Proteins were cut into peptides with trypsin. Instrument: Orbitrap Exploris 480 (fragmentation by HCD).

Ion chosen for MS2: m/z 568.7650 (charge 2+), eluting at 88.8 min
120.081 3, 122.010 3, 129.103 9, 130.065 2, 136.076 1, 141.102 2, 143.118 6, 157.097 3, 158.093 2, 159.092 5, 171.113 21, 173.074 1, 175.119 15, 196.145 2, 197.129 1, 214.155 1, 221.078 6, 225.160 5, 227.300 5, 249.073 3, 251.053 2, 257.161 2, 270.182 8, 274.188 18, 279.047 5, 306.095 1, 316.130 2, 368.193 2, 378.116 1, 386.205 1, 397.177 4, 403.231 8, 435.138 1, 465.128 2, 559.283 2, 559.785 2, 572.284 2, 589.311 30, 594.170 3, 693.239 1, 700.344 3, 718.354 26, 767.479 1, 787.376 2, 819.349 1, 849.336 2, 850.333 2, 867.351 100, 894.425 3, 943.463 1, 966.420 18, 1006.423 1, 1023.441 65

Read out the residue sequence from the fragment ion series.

Precursor at m/z 568.7650 and 2+, hence neutral mass 1135.515 Da.

y ions in order from the C-terminus, measured from water plus a proton (19.018):
y1 175.119: +156.101 = R
y2 274.188: +99.069 = V
y3 403.231: +129.043 = E
y4 589.311: +186.080 = W
y5 718.354: +129.043 = E
y6 867.351: +148.997 = C(+45.99)
y7 966.420: +99.069 = V
y8 1023.441: +57.021 = G
The gap from the last y ion to the whole peptide (MH+) is 113.08, which corresponds to L/I

b-ion ladder, read starting at the N-terminus, from a single proton (1.007):
b2 171.113: +170.106 = a gap that may be A + V, or G + L/I (this step gives no order)
b3 270.182: +99.069 = V

The assignment is LGVC[+45.9877]EWEVR, and calculation gives its mass as 1135.515 Da. The ladders do not distinguish L from I.

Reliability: secure, 99%
Explained peaks: 129.103 is GV-CO internal, 143.118 is a2, 157.097 is GV internal, 158.093 is y1-NH3, 159.092 is imm W, 171.113 is b2, 175.119 is y1, 221.078 is VC[+45.9877]-CO internal, 249.073 is VC[+45.9877] internal, 251.053 is C[+45.9877]E-CO internal, 257.161 is y2-NH3, 270.182 is b3, 274.188 is y2, 279.047 is C[+45.9877]E internal, 306.095 is GVC[+45.9877] internal, 316.130 is EW internal, 378.116 is VC[+45.9877]E internal, 386.205 is y3-NH3, 403.231 is y3, 435.138 is GVC[+45.9877]E internal, 465.128 is C[+45.9877]EW internal, 572.284 is y4-NH3, 589.311 is y4, 594.170 is C[+45.9877]EWE internal, 700.344 is y5-H2O, 718.354 is y5, 849.336 is y6-H2O, 850.333 is y6-H2O+i, 867.351 is y6, 966.420 is y7, 1006.423 is y8-NH3, 1023.441 is y8